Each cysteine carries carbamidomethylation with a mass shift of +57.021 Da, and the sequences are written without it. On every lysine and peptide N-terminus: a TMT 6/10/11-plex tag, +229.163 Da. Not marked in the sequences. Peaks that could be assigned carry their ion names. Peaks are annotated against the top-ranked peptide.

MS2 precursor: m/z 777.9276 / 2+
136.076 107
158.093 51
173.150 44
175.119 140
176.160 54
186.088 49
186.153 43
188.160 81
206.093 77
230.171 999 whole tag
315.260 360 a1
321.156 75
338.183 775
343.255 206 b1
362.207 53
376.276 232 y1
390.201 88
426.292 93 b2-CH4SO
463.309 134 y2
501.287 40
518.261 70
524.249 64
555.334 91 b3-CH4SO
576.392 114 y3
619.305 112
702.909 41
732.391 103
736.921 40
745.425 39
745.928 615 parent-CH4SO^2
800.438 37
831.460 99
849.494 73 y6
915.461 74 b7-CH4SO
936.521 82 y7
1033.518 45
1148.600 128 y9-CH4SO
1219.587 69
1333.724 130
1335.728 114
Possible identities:
1) IM[+15.9949]ESGSELSK (very high, 99%)
Modified residues: oxidation on M2; Molecular formula: C60[13C]8H117N13[15N]2O23S; Mass error: +1.9 ppm; Matched intensity: 55%; Measured neutral mass: 1553.841 Da; Order not shown by the fragments: M2-E3, G5-E7
Another precursor seems to contribute: CQTLVSDADYR (2+, m/z 778.88): y1 175.119, y2 338.183, b2 518.261, y4 524.249, b3 619.305, b4 732.391, b5 831.460, b7 1033.518, b9 1219.587

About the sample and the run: Biological source: Mus musculus. Sample conditions: strain: C57BL/6 background; material: tibialis anterior muscle; health: mixed: healthy and Duchenne muscular dystrophy models; multiplexed genotypes: wild type, mdx, mdx52 (3 mice each); fraction: IEF fraction 49. Digestion protease: trypsin. Instrument used: Q Exactive. Fragmentation used: HCD.